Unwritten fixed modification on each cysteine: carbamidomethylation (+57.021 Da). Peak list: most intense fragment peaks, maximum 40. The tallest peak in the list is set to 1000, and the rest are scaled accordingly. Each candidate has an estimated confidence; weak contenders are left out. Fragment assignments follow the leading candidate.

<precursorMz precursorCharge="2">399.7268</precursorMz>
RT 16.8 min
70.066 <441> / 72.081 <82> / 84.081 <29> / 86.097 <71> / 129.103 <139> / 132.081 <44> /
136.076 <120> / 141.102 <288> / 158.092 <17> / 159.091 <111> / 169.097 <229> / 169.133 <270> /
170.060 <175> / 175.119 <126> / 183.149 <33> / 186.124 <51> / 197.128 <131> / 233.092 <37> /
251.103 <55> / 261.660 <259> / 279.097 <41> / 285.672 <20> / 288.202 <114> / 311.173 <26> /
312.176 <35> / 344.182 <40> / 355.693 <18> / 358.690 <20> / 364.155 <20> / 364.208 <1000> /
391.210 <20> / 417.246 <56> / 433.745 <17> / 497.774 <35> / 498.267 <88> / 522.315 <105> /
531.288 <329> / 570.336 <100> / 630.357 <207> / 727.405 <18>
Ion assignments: 175.119 [y1], 288.202 [y2], 417.246 [y3], 531.288 [y4], 630.357 [y5], 727.405 [y6], 364.208 [y6 2+], 169.097 [b2], 158.092 [y1-NH3], 355.693 [y6-NH3 2+], 141.102 [a2], 391.210 [precursor-NH3 2+], 169.133 [int(PV-CO)], 197.128 [int(PV)], 311.173 [int(PVN)], 70.066 [immonium P], 72.081 [immonium V], 86.097 [immonium L/I]
Call: APVNELR (prob. 99%)
Modified residues: none; Error: -0.6 ppm; Bond coverage: 6 of 6; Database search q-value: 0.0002; From protein: Carboxylic ester hydrolase (PSYICH_LOCUS3171, A0A9P0CPX3); Residues the ladder does not order: none

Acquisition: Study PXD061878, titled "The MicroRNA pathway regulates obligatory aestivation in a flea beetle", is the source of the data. The sample is from Psylliodes chrysocephalus. Sample details: material: whole body, adult females (pool of 4). Cleaved with trypsin. Acquisition details: instrument Q Exactive, fragmentation HCD.